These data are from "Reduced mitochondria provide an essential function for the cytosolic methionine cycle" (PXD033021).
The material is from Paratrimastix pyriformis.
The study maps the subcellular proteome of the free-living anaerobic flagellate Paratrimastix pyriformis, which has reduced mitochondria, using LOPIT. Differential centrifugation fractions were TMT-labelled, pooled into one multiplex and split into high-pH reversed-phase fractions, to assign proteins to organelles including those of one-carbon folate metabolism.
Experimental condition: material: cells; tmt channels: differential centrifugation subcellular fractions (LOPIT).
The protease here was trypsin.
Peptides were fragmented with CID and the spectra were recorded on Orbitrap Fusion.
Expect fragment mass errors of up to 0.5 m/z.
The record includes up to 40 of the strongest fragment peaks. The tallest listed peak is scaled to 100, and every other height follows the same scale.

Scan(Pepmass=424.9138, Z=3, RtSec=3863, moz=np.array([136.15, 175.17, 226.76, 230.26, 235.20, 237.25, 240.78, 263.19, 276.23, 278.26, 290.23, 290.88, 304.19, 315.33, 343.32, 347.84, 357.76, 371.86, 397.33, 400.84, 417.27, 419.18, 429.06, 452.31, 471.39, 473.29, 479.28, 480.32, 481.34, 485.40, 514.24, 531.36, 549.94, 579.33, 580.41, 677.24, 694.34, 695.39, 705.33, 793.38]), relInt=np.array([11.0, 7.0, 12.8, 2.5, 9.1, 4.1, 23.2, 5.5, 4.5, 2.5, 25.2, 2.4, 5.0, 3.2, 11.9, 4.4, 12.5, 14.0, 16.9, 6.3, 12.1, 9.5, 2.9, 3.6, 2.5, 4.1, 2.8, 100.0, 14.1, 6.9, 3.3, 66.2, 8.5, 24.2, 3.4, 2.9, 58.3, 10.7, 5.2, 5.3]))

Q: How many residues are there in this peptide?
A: 8 residues.

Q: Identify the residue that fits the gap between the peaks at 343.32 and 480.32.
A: Gap of 137.00 observed, consistent with residue mass 137.06 for histidine (H).

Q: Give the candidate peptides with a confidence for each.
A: [TMT6plex]-IHVYNLER
Certainty: firm

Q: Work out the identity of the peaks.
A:
  175.17 y(1)
  304.19 y(2)
  417.27 y(3)
  531.36 y(4)
  694.34 y(5)
  347.84 y(5)^2+
  793.38 y(6)
  397.33 y(6)^2+
  343.32 b(1)
  480.32 b(2)
  240.78 b(2)^2+
  579.33 b(3)
  290.23 b(3)^2+
  371.86 b(4)^2+
  485.40 b(6)^2+
  549.94 b(7)^2+
  315.33 a(1)
  452.31 a(2)
  419.18 precursor-18^3+
  136.15 imm. Y
  481.34 b(2) iso1
  580.41 b(3) iso1
  695.39 y(5) iso1

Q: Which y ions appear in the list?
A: y1, y2, y3, y4, y5 and y6.

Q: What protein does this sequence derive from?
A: Autophagy-related protein 18 (PAPYR_7472, A0ABQ8UK71), residues 118 to 125.